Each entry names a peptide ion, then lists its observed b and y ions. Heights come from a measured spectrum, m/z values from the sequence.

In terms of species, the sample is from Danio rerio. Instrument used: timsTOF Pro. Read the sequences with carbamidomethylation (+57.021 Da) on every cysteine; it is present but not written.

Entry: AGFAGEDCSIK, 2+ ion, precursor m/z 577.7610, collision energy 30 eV
{276.1343, 37%} [b3]
{347.2289, 49%} [y3]
{507.2596, 76%} [y4]
{622.2865, 59%} [y5]
{751.3291, 49%} [y6]
{808.3505, 100%} [y7]
{879.3876, 63%} [y8]
{1026.4561, 34%} [y9]
{1083.4775, 34%} [y10]

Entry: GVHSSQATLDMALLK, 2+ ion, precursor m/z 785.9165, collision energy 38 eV
{260.1969, 22%} [y2]
{294.1561, 100%} [b3]
{373.2809, 17%} [y3]
{381.1881, 31%} [b4]
{444.3181, 35%} [y4]
{468.2201, 49%} [b5]
{575.3585, 15%} [y5]
{596.2787, 32%} [b6]
{667.3158, 41%} [b7]
{690.3855, 14%} [y6]
{768.3635, 36%} [b8]
{803.4695, 30%} [y7]
{881.4476, 26%} [b9]
{904.5172, 13%} [y8]
{975.5543, 24%} [y9]
{996.4745, 16%} [b10]
{1103.6129, 38%} [y10]
{1190.6449, 9%} [y11]
{1198.5521, 12%} [b12]
{1311.6361, 14%} [b13]

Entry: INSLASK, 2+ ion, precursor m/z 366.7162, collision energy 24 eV
{234.1448, 27%} [y2]
{305.1819, 58%} [y3]
{315.1663, 19%} [b3]
{418.2660, 50%} [y4]
{505.2980, 100%} [y5]
{619.3409, 61%} [y6]

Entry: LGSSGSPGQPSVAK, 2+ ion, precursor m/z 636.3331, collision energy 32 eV
{218.1499, 38%} [y2]
{258.1448, 19%} [b3]
{317.2183, 9%} [y3]
{402.1983, 26%} [b5]
{404.2504, 8%} [y4]
{489.2303, 19%} [b6]
{501.3031, 42%} [y5]
{629.3617, 42%} [y6]
{643.3046, 28%} [b8]
{686.3832, 40%} [y7]
{771.3632, 24%} [b9]
{783.4359, 100%} [y8]
{868.4159, 8%} [b10]
{870.4680, 18%} [y9]
{927.4894, 18%} [y10]
{955.4479, 20%} [b11]
{1014.5214, 10%} [y11]
{1054.5164, 35%} [b12]
{1101.5535, 8%} [y12]
{1158.5750, 10%} [y13]

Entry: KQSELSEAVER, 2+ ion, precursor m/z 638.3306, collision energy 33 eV
{344.1928, 21%} [b3]
{403.2299, 60%} [y3]
{473.2354, 93%} [b4]
{474.2671, 48%} [y4]
{603.3097, 52%} [y5]
{690.3417, 31%} [y6]
{802.3941, 88%} [b7]
{803.4258, 45%} [y7]
{932.4683, 81%} [y8]
{972.4996, 95%} [b9]
{1019.5004, 100%} [y9]
{1147.5590, 48%} [y10]

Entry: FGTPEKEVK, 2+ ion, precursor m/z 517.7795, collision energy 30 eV
{205.0972, 59%} [b2]
{246.1812, 56%} [y2]
{306.1448, 100%} [b3]
{375.2238, 55%} [y3]
{403.1976, 30%} [b4]
{503.3188, 20%} [y4]
{632.3614, 68%} [y5]
{660.3351, 10%} [b6]
{729.4141, 10%} [y6]
{789.3777, 48%} [b7]
{830.4618, 31%} [y7]
{887.4833, 28%} [y8]
{888.4462, 10%} [b8]

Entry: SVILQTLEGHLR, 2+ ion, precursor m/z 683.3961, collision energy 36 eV
{187.1077, 6%} [b2]
{288.2030, 25%} [y2]
{300.1918, 100%} [b3]
{413.2758, 21%} [b4]
{425.2619, 27%} [y3]
{482.2834, 59%} [y4]
{541.3344, 16%} [b5]
{611.3260, 85%} [y5]
{642.3821, 29%} [b6]
{724.4100, 57%} [y6]
{825.4577, 7%} [y7]
{941.5302, 16%} [b9]
{953.5163, 38%} [y8]
{1066.6003, 25%} [y9]
{1179.6844, 22%} [y10]
{1191.6732, 16%} [b11]

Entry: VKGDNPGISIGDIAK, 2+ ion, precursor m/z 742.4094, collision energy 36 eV
{218.1499, 13%} [y2]
{228.1707, 100%} [b2]
{331.2340, 56%} [y3]
{400.2191, 76%} [b4]
{446.2609, 49%} [y4]
{503.2824, 71%} [y5]
{514.2620, 47%} [b5]
{611.3148, 78%} [b6]
{616.3665, 28%} [y6]
{668.3362, 18%} [b7]
{703.3985, 49%} [y7]
{781.4203, 79%} [b8]
{816.4825, 34%} [y8]
{868.4523, 38%} [b9]
{873.5040, 43%} [y9]
{970.5568, 37%} [y10]
{1038.5579, 93%} [b11]
{1084.5997, 54%} [y11]
{1153.5848, 18%} [b12]
{1256.6481, 31%} [y13]

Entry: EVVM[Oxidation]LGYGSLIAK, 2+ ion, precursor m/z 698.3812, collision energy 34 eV
{218.1499, 21%} [y2]
{229.1183, 18%} [b2]
{328.1867, 22%} [b3]
{331.2340, 16%} [y3]
{444.3181, 9%} [y4]
{475.2221, 46%} [b4]
{531.3501, 18%} [y5]
{588.3062, 30%} [b5]
{588.3715, 54%} [y6]
{645.3276, 11%} [b6]
{751.4349, 35%} [y7]
{808.3909, 28%} [b7]
{808.4564, 100%} [y8]
{921.5404, 30%} [y9]
{1068.5758, 17%} [y10]
{1167.6442, 18%} [y11]
{1178.6125, 8%} [b11]

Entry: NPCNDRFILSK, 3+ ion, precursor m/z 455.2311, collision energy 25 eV
{234.1448, 42%} [y2]
{347.2289, 100%} [y3]
{460.3130, 67%} [y4]
{496.7798, 58%} [y8^2]
{509.2322, 52%} [b8^2]
{565.7742, 13%} [b9^2]
{576.7952, 61%} [y9^2]
{607.3813, 61%} [y5]
{625.3215, 76%} [y10^2]
{1130.5411, 13%} [b9]
{1152.5830, 13%} [y9]

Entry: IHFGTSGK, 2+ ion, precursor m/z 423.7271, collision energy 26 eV
{204.1343, 14%} [y2]
{251.1503, 27%} [b2]
{291.1663, 17%} [y3]
{392.2140, 31%} [y4]
{398.2187, 16%} [b3]
{449.2354, 34%} [y5]
{455.2401, 14%} [b4]
{556.2878, 3%} [b5]
{596.3038, 100%} [y6]
{643.3198, 11%} [b6]
{700.3413, 6%} [b7]
{733.3628, 16%} [y7]

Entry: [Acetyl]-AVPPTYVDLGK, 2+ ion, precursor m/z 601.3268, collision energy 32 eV
{114.0550, 7%} [b1]
{204.1343, 31%} [y2]
{317.2183, 43%} [y3]
{432.2453, 7%} [y4]
{508.2766, 16%} [b5]
{531.3137, 43%} [y5]
{671.3399, 17%} [b6]
{694.3770, 25%} [y6]
{795.4247, 69%} [y7]
{892.4775, 100%} [y8]
{989.5302, 36%} [y9]

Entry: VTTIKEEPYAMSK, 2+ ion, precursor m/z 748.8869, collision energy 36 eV
{234.1448, 76%} [y2]
{302.1711, 35%} [b3]
{365.1853, 88%} [y3]
{415.2551, 76%} [b4]
{436.2224, 92%} [y4]
{543.3501, 51%} [b5]
{599.2858, 37%} [y5]
{672.3926, 87%} [b6]
{696.3385, 100%} [y6]
{801.4352, 27%} [b7]
{825.3811, 78%} [y7]
{898.4880, 13%} [b8]
{954.4237, 60%} [y8]
{1061.5514, 27%} [b9]
{1082.5187, 11%} [y9]
{1132.5885, 27%} [b10]
{1195.6028, 12%} [y10]
{1296.6504, 51%} [y11]